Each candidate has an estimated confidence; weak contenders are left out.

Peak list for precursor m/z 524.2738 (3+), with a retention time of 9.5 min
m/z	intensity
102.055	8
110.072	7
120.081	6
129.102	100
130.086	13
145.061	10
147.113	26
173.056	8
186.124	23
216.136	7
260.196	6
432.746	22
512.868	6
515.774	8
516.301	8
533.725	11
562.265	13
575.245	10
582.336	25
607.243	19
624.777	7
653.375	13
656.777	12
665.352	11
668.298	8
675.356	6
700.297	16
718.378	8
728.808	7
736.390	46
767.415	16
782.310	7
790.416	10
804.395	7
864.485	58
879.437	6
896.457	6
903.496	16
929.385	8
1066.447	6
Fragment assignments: imm(E) = 102.055, imm(H) = 110.072, y1-H2O = 129.102, y1-NH3 = 130.086, y1 = 147.113, b2 = 216.136, b5 = 562.265, y6 = 582.336, y7 = 653.375, b6 = 675.356, y8 = 767.415, b7 = 804.395, y9-NH3 = 879.437, y9 = 896.457
Peptide: SKM[+15.9949]QALENAGAHVAK [99%]
PTMs: oxidation on M3; Chemical formula: C65H111N21O22S; Intensity explained: 41%; Bond coverage: 7 of 14; Organism: Methanococcus maripaludis; Observed mass: 1569.800 Da; Residues whose order the peaks leave open: S1-K2, M3-A5, G10-A14

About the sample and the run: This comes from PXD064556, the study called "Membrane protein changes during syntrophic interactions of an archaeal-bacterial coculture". Species listed for the study: Nitratidesulfovibrio vulgaris str. Hildenborough and Methanococcus maripaludis S2. Digest: trypsin. Note that the data were acquired on Orbitrap Exploris 480 with HCD fragmentation.